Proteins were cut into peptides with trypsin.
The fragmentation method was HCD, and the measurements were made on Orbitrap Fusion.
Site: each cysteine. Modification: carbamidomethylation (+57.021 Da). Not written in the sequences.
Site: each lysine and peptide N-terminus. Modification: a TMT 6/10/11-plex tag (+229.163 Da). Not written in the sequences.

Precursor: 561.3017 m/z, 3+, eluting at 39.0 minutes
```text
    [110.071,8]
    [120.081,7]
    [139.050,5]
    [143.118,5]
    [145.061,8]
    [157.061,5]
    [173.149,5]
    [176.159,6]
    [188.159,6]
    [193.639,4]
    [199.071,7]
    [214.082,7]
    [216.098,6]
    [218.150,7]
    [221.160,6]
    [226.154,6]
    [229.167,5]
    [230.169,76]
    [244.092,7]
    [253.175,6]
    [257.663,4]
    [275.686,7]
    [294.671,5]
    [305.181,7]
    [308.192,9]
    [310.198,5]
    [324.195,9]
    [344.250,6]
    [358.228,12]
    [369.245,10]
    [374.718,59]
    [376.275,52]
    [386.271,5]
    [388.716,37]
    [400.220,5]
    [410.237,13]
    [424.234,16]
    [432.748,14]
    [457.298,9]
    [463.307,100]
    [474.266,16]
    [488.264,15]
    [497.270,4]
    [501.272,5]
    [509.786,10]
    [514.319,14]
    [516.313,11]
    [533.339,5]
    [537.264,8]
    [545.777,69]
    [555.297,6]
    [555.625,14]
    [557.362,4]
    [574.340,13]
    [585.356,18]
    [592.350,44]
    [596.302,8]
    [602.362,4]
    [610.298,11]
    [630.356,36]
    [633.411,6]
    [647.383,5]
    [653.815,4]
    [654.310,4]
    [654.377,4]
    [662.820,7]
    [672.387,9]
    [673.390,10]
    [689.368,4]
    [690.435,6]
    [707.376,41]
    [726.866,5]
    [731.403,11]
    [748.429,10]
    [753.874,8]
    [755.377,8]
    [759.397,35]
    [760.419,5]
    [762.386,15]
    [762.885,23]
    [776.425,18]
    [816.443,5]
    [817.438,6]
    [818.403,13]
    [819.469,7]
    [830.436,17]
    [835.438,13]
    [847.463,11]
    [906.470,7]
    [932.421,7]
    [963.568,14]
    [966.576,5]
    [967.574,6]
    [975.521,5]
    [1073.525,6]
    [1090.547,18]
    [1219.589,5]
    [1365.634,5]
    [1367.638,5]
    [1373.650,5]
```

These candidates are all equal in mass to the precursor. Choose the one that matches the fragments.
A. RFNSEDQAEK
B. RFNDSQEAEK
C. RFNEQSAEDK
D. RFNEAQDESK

Answer: D

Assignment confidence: 99%
Peak assignments: immonium F 120.081 | b1++ 193.639 | internal NE-CO 216.098 | intact tag 230.169 | internal NE 244.092 | b3++ 324.195 | y1 376.275 | b1 386.271 | b4++ 388.716 | b5++ 424.234 | y2 463.307 | b6++ 488.264 | b2-NH3 516.313 | b2 533.339 | b7-NH3++ 537.264 | b7++ 545.777 | p-H2O+++ 555.297 | p-NH3+++ 555.625 | y3-H2O 574.340 | y3 592.350 | b8++ 610.298 | b3-NH3 630.356 | b3 647.383 | b9++ 653.815 | y4-H2O 689.368 | y4 707.376 | a4 748.429 | b4-NH3 759.397 | b4 776.425 | y5-NH3 818.403 | a5 819.469 | b5-NH3 830.436 | y5 835.438 | b5 847.463 | y6 906.470 | b6 975.521 | b7-NH3 1073.525 | b7 1090.547 | b8 1219.589